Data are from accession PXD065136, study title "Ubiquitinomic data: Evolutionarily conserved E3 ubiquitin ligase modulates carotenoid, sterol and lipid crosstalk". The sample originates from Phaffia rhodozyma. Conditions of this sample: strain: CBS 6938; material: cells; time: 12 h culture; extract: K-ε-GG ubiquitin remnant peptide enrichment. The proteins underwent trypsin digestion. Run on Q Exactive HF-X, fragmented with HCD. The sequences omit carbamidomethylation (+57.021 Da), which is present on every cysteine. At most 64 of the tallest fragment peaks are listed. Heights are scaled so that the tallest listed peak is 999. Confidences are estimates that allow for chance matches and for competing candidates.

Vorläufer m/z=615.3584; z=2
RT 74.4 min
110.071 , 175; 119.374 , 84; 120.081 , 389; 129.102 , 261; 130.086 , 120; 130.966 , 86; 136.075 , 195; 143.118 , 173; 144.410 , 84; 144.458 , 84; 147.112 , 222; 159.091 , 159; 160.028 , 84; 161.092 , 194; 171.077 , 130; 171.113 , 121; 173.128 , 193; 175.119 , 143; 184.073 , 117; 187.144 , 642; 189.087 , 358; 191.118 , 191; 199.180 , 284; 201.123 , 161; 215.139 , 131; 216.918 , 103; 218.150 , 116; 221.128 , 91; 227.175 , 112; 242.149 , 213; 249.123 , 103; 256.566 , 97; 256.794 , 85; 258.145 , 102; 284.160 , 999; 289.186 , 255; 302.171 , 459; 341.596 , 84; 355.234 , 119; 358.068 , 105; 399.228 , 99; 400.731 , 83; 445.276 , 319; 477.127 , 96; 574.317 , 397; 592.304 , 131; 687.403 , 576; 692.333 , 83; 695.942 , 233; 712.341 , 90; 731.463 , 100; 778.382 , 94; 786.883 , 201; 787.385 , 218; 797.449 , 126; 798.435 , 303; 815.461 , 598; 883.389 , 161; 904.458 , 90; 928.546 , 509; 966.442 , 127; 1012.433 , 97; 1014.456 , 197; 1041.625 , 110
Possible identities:
1) TSLLQIEGVAAK - 99%
Modifications: none | Formula: C54H96N14O18 | Precursor error: -0.4 ppm | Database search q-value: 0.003 | Species: Phaffia rhodozyma
What each peak is: 284.160: b3-H2O | 815.461: y8 | 687.403: y7 | 928.546: y9 | 302.171: b3 | 574.317: y6 | 189.087: b2 | 445.276: y5 | 798.435: y8-NH3 | 199.180: internal LL-CO | 129.102: y1-H2O | 289.186: y3 | 147.112: y1 | 242.149: internal LQ | 161.092: a2 | 143.118: internal VA-CO | 201.123: y2-NH3 | 171.077: b2-H2O | 797.449: y8-H2O | 171.113: internal VA | 130.086: y1-NH3 | 355.234: internal LLQ | 218.150: y2 | 227.175: internal LL | 1041.625: y10 | 399.228: y8-H2O^2